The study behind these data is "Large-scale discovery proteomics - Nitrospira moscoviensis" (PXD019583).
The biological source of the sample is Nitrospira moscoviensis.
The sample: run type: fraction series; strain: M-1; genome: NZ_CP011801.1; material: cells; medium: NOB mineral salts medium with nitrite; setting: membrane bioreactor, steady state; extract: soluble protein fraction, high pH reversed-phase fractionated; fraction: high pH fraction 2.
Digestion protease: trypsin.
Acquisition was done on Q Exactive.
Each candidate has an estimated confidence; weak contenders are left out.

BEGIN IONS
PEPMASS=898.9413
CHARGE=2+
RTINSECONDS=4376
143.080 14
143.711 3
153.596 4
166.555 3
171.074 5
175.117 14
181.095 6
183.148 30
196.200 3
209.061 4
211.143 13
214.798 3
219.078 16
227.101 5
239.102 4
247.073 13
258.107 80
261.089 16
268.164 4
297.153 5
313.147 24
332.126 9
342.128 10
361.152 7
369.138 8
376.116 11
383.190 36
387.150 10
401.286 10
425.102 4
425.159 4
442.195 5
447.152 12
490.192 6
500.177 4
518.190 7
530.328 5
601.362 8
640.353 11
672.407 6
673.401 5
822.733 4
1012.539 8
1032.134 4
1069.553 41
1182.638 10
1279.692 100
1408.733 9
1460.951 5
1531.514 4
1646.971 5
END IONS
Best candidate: AADMEPIGDPQAAELLR
Estimated probability: 99%
Modified residues: none; Molecular formula: C76H125N21O27S; Calculated mass: 1795.8774 Da; Error: -5.2 ppm; Share of listed intensity explained: 77%; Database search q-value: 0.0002; Species: Nitrospira moscoviensis; Observed mass: 1795.868 Da; Stretches of unproven order: D9-Q11
Peak identities: 175.117 (y1 +R), 401.286 (y3 +LL), 530.328 (y4 +E), 601.362 (y5 +A), 672.407 (y6 +A), 1012.539 (y9 +DPQ), 1069.553 (y10 +G), 1182.638 (y11 +I), 1279.692 (y12 +P), 640.353 (y12^2), 1408.733 (y13 +E), 143.080 (b2 +AA), 258.107 (b3 +D), 518.190 (b5 +ME), 500.177 (b5-H2O), 490.192 (a5), 183.148 (internal-PI-CO), 211.143 (internal-PI), 219.078 (internal-DM-CO), 227.101 (internal-EP), 247.073 (internal-DM), 261.089 (internal-ME), 268.164 (internal-PIG), 297.153 (internal-PQA), 376.116 (internal-DME), 383.190 (internal-PIGD), 447.152 (internal-ADME)